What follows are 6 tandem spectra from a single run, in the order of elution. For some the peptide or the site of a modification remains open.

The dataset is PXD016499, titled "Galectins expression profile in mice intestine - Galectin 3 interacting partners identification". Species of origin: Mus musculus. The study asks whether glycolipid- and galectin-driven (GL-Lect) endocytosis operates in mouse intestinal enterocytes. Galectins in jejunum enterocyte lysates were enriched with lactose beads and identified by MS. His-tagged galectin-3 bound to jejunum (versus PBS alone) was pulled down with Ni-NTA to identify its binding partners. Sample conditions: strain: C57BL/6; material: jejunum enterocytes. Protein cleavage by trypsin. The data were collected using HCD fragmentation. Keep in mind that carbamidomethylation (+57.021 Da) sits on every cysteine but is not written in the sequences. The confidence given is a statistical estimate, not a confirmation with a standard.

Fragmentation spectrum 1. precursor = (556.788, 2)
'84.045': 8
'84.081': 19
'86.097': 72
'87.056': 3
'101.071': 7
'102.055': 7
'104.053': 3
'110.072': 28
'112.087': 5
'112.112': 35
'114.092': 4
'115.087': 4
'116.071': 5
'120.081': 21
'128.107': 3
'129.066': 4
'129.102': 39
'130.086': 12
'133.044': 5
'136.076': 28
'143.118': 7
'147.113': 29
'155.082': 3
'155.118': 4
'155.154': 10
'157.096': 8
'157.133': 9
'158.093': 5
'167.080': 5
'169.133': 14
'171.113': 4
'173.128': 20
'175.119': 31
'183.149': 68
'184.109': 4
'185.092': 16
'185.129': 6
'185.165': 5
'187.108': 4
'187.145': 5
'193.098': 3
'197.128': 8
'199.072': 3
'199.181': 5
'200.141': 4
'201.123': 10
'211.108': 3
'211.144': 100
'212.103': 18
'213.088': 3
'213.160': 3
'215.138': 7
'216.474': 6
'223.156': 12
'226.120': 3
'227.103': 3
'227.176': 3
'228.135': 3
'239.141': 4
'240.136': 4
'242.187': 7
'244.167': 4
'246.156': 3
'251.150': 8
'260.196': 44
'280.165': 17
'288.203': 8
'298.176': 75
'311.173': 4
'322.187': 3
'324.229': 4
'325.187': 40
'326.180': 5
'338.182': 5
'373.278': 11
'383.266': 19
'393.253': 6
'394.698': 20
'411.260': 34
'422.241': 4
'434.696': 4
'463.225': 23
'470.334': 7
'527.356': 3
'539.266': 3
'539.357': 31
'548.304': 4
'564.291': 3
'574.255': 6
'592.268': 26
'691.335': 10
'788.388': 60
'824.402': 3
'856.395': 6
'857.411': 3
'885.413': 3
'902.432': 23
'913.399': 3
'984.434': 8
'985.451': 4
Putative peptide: (+26)-IANPVEGSSGR
Estimated confidence: 85%
Other possibilities: none found
Peak assignments:
* 175.119 = y1
* 463.225 = y5
* 592.268 = y6
* 691.335 = y7
* 788.388 = y8
* 394.698 = y8++
* 902.432 = y9
* 211.144 = b2
* 325.187 = b3
* 422.241 = b4
* 158.093 = y1-NH3
* 574.255 = y6-H2O
* 885.413 = y9-NH3
* 112.112 = a1
* 183.149 = a2
* 311.173 = int NPV
* 84.045 = Imm-E-H2O
* 86.097 = Imm-L/I
* 87.056 = Imm-N
* 102.055 = Imm-E
* 112.087 = Imm-R-NH3

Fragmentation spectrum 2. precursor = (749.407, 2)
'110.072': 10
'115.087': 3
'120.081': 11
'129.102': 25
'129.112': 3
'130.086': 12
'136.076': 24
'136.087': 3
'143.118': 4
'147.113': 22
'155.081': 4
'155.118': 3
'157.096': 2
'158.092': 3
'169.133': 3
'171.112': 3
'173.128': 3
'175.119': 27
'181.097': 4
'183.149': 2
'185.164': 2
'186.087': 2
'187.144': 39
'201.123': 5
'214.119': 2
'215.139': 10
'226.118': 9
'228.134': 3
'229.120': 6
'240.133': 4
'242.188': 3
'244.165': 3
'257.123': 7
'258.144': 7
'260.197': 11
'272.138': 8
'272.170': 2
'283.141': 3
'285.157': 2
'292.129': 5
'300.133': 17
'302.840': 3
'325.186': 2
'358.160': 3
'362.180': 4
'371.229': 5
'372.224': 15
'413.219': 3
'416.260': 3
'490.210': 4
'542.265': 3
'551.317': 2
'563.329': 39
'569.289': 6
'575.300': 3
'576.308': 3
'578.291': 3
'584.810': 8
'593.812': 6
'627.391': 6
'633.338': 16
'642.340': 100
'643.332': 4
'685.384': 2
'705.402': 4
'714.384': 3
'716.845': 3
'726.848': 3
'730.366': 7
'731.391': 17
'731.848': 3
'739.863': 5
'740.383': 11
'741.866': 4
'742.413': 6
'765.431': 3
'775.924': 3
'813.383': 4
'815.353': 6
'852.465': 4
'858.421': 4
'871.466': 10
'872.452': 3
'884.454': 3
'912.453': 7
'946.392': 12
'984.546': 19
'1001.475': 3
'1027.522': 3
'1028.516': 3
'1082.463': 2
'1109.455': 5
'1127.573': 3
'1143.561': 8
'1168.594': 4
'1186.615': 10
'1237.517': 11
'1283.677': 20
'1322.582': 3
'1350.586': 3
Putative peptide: TIPW(ox)LEDRVPQK
Estimated confidence: 75%
Other possibilities: none found
Peak assignments:
* 147.113 = y1
* 372.224 = y3
* 627.391 = y5
* 742.413 = y6
* 871.466 = y7
* 984.546 = y8
* 1186.615 = y9
* 593.812 = y9++
* 1283.677 = y10
* 642.340 = y10++
* 215.139 = b2
* 1027.522 = b8
* 129.102 = y1-H2O
* 130.086 = y1-NH3
* 258.144 = y2-NH3
* 1168.594 = y9-H2O
* 584.810 = y9-H2O++
* 633.338 = y10-H2O++
* 187.144 = a2
* 325.186 = int VPQ
* 358.160 = int LED
* 413.219 = int IPW(ox)
* 813.383 = int PW(ox)LEDR
* 129.112 = Imm-R

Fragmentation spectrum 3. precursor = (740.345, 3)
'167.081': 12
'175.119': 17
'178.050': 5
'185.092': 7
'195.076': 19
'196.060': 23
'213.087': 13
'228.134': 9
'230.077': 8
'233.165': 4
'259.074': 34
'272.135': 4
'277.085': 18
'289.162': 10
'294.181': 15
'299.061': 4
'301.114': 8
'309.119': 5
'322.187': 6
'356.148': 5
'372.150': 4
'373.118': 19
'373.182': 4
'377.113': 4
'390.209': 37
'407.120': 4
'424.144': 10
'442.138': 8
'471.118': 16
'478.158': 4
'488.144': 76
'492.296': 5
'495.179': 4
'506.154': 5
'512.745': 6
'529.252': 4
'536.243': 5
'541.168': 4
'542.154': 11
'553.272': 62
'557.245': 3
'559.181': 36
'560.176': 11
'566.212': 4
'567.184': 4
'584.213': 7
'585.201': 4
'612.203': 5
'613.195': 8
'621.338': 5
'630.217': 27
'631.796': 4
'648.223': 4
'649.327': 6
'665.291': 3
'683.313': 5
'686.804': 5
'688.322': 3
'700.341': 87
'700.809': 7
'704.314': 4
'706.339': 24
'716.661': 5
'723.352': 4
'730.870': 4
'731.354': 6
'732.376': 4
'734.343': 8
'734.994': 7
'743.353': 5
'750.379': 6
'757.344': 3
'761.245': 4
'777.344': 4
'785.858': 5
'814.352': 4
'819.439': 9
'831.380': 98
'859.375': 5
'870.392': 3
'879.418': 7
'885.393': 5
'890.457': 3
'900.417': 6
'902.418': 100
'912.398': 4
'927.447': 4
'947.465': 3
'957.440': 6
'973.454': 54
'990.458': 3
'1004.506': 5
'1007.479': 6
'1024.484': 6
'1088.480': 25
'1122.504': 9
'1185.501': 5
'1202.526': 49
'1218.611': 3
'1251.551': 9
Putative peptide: ASFNHFDKDH(ox)GGALGPEEFK
Estimated confidence: 35%
Other possibilities: none found
Peak assignments:
* 294.181 = y2
* 649.327 = y5
* 706.339 = y6
* 819.439 = y7
* 890.457 = y8
* 947.465 = y9
* 1004.506 = y10
* 900.417 = y16++
* 957.440 = y17++
* 716.661 = y19+++
* 557.245 = b5
* 704.314 = b6
* 665.291 = b12++
* 700.809 = b13++
* 757.344 = b14++
* 785.858 = b15++
* 688.322 = y6-H2O
* 777.344 = b15-NH3++
* 529.252 = a5
* 734.343 = precursor-H2O+++

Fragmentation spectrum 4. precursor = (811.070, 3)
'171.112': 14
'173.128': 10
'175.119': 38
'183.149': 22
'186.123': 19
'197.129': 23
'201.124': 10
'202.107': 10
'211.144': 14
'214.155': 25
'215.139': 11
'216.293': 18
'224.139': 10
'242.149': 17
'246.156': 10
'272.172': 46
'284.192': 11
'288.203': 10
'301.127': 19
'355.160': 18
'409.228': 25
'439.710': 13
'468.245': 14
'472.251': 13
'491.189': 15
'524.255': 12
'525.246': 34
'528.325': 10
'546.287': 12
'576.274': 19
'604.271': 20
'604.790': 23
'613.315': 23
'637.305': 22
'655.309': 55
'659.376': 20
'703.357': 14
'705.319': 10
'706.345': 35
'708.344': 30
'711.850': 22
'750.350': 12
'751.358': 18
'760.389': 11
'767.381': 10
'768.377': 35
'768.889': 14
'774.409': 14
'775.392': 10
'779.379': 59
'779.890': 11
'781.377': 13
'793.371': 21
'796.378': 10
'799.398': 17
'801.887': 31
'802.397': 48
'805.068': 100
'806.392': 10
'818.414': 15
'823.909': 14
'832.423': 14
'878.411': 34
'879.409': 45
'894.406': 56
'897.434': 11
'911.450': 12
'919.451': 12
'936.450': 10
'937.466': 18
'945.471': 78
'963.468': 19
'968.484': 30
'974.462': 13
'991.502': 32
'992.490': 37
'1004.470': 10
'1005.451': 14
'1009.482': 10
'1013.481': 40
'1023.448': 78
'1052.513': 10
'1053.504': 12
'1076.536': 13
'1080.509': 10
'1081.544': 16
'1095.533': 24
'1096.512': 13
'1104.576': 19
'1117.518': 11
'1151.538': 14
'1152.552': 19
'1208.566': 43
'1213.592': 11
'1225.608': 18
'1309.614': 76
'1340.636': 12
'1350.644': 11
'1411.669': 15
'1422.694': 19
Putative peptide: QLFH(ox)PEQLITGKEDAANNYAR
Estimated confidence: 75%
Other possibilities: none found
Peak assignments:
* 175.119 = y1
* 246.156 = y2
* 637.305 = y5
* 708.344 = y6
* 779.379 = y7
* 894.406 = y8
* 1023.448 = y9
* 1151.538 = y10
* 576.274 = y10++
* 1208.566 = y11
* 604.790 = y11++
* 1309.614 = y12
* 655.309 = y12++
* 1422.694 = y13
* 711.850 = y13++
* 832.423 = y15++
* 945.471 = y17++
* 1095.533 = y19++
* 242.149 = b2
* 823.909 = y15-NH3++
* 1013.481 = y18-NH3++
* 224.139 = b2-H2O
* 524.255 = b4-H2O
* 525.246 = b4-NH3
* 750.350 = b6-H2O
* 878.411 = b7-H2O
* 439.710 = b7-H2O++
* 991.502 = b8-H2O
* 992.490 = b8-NH3
* 1104.576 = b9-H2O
* 214.155 = a2
* 805.068 = precursor-H2O+++
* 186.123 = int GK
* 197.129 = int IT-H2O
* 215.139 = int IT
* 301.127 = int FH(ox)
* 355.160 = int PEQ
* 468.245 = int PEQL

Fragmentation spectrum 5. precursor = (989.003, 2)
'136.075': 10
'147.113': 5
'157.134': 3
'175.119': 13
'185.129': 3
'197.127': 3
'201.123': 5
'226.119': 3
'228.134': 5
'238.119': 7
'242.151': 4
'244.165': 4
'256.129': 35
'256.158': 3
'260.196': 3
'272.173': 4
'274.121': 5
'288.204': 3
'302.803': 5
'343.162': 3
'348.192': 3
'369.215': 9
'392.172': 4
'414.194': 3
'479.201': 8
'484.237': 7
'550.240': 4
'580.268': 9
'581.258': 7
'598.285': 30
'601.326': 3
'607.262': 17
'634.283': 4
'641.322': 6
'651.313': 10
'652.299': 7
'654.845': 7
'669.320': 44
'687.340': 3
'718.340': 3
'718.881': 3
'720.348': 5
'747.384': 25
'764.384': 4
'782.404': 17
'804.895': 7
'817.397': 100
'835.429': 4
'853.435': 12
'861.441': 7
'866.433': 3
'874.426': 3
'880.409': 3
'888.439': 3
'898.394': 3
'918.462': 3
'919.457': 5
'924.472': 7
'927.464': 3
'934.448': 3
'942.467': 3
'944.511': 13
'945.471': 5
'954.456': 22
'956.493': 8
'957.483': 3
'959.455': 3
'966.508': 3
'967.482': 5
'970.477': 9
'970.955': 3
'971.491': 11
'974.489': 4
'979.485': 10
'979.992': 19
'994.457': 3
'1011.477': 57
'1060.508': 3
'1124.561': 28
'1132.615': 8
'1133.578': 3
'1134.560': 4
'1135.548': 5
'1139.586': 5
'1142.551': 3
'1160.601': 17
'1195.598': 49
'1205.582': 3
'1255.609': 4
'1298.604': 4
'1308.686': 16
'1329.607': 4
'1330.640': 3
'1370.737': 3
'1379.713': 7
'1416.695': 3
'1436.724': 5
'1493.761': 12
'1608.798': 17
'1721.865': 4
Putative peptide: (ac)-VNIDGGAIALGHPLGASGCR
Estimated confidence: 45%
Other possibilities: none found
Peak assignments:
* 175.119 = y1
* 392.172 = y3
* 479.201 = y4
* 550.240 = y5
* 607.262 = y6
* 720.348 = y7
* 817.397 = y8
* 954.456 = y9
* 1011.477 = y10
* 1124.561 = y11
* 1195.598 = y12
* 1308.686 = y13
* 654.845 = y13++
* 1379.713 = y14
* 1436.724 = y15
* 718.881 = y15++
* 1493.761 = y16
* 747.384 = y16++
* 1608.798 = y17
* 804.895 = y17++
* 1721.865 = y18
* 861.441 = y18++
* 918.462 = y19++
* 256.129 = b2
* 369.215 = b3
* 484.237 = b4
* 598.285 = b6
* 669.320 = b7
* 782.404 = b8
* 853.435 = b9
* 1160.601 = b12
* 1370.737 = b14
* 994.457 = y10-NH3
* 238.119 = b2-H2O
* 580.268 = b6-H2O
* 581.258 = b6-NH3
* 651.313 = b7-H2O
* 652.299 = b7-NH3
* 764.384 = b8-H2O
* 835.429 = b9-H2O
* 228.134 = a2
* 641.322 = a7
* 1132.615 = a12
* 979.992 = precursor-H2O++
* 157.134 = int AI-CO
* 185.129 = int AI
* 242.151 = int GAI
* 343.162 = int NID

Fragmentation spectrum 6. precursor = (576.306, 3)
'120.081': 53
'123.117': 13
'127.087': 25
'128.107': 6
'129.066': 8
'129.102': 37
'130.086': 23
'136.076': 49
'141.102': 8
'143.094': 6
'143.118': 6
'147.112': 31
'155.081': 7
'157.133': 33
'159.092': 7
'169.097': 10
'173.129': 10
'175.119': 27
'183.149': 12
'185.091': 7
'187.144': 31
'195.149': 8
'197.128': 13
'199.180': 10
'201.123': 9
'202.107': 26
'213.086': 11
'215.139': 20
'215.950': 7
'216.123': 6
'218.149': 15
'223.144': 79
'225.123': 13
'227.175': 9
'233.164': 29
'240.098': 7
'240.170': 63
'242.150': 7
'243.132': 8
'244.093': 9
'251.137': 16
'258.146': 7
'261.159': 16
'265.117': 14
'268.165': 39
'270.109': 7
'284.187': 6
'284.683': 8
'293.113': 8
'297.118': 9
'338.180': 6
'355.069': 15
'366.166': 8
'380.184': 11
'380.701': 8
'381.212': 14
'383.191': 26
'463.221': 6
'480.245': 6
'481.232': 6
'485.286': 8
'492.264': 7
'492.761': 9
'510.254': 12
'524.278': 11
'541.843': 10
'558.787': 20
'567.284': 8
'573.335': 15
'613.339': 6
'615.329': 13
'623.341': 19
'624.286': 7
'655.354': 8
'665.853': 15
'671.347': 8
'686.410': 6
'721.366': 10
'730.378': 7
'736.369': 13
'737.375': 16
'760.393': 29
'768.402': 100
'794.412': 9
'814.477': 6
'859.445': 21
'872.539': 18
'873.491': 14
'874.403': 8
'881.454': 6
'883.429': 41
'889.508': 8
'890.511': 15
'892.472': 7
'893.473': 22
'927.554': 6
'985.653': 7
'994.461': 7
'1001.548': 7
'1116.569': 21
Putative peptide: (+26)-QLETIDQLHLEYAK
Estimated confidence: 85%
Other possibilities: none found
Peak assignments:
* 147.112 = y1
* 218.149 = y2
* 381.212 = y3
* 510.254 = y4
* 623.341 = y5
* 760.393 = y6
* 380.701 = y6++
* 1001.548 = y8
* 1116.569 = y9
* 558.787 = y9++
* 615.329 = y10++
* 665.853 = y11++
* 730.378 = y12++
* 155.081 = b1
* 268.165 = b2
* 129.102 = y1-H2O
* 130.086 = y1-NH3
* 201.123 = y2-NH3
* 492.264 = y8-H2O++
* 492.761 = y8-NH3++
* 721.366 = y12-H2O++
* 251.137 = b2-NH3
* 380.184 = b3-NH3
* 480.245 = b4-H2O
* 481.232 = b4-NH3
* 127.087 = a1
* 240.170 = a2
* 136.076 = Imm-Y